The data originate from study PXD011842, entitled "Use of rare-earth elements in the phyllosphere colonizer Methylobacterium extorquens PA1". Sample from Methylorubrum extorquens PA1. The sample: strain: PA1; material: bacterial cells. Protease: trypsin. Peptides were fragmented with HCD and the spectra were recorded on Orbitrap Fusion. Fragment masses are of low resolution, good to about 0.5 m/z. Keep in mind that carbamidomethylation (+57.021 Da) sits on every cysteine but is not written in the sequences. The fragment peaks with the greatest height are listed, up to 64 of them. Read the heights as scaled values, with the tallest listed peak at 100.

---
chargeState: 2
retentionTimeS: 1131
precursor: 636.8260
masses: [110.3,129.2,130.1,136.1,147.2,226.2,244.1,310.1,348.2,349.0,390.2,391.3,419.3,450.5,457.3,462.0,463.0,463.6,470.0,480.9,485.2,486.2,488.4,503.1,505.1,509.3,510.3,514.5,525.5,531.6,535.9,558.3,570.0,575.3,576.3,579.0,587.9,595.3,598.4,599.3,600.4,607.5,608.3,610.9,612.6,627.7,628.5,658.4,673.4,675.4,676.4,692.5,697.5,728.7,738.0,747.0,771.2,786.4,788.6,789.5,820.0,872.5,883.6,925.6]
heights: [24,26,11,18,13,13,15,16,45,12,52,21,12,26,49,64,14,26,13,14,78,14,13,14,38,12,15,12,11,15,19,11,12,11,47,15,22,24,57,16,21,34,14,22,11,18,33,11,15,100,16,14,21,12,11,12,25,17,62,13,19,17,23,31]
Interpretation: [Gln->pyro-Glu]-QVHHIVADSGAR
Confidence: 0.99
PTMs: cyclisation to pyroglutamate on the N-terminus; Calculated monoisotopic mass: 1271.6371 Da; Mass error: +0.3 ppm; Intensity explained: 43%; Cleavages seen: 5 of 11; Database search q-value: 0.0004
Matched peaks: 348.2 [b_3]; 390.2 [y_4]; 457.3 [a_4]; 485.2 [b_4]; 486.2 [b_4+i]; 558.3 [y_6-H2O]; 576.3 [y_6]; 598.4 [b_5]; 599.3 [b_5+i]; 658.4 [y_7-NH3]; 675.4 [y_7]; 676.4 [y_7+i]; 697.5 [b_6]; 788.6 [y_8]; 789.5 [y_8+i]; 883.6 [b_8]; 925.6 [y_9]